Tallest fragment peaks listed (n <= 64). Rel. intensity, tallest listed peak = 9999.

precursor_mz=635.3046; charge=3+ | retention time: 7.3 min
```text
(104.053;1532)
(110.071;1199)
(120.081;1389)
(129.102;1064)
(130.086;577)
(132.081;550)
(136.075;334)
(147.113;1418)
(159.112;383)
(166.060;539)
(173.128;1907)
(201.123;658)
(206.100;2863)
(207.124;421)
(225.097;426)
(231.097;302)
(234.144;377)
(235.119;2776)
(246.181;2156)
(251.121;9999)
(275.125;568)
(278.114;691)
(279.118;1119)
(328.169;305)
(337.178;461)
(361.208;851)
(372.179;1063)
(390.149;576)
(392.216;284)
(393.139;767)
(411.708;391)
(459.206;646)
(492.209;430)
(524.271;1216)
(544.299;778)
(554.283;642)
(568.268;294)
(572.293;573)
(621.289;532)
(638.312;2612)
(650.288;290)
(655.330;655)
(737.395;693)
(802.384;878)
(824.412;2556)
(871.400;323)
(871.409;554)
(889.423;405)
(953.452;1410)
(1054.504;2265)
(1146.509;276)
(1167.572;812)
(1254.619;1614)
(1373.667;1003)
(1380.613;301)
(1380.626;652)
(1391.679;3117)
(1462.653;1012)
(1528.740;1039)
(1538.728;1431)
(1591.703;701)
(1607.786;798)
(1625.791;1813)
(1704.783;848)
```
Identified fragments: y1 at 147.113, y2 at 246.181, y3 at 361.208, y4 at 524.271, y5 at 638.312, y7 at 824.412, y8 at 953.452, y9 at 1054.504, y11 at 1254.619, y12 at 1391.679, y13 at 1528.740, y14 at 1625.791, b2 at 279.118, b5 at 650.288, b12 at 1380.626, y1-H2O at 129.102, y1-NH3 at 130.086, y5-NH3 at 621.289, y12-H2O at 1373.667, y14-H2O at 1607.786, a2 at 251.121, internal SI-CO at 173.128, internal SI at 201.123, internal PH-CO at 207.124, internal HS at 225.097, internal TE at 231.097, internal PH at 235.119, internal HH at 275.125, internal NY at 278.114, internal PHH at 372.179, internal NYD at 393.139, internal VNYD at 492.209, internal PHHSI at 572.293, immonium M at 104.053, immonium H at 110.071, immonium F at 120.081, immonium Y at 136.075
Putative peptide: MFPHHSITESVNYDVK 0.99
Molecular formula: C85H126N22O26S | Theoretical neutral mass: 1902.8934 Da | Error: -0.8 ppm | Bonds covered: 12 of 15

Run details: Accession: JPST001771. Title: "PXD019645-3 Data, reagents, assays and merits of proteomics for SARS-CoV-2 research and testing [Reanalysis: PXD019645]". Sample details: material: cells. Digestion protease: trypsin. The instrument used was Orbitrap Fusion Lumos.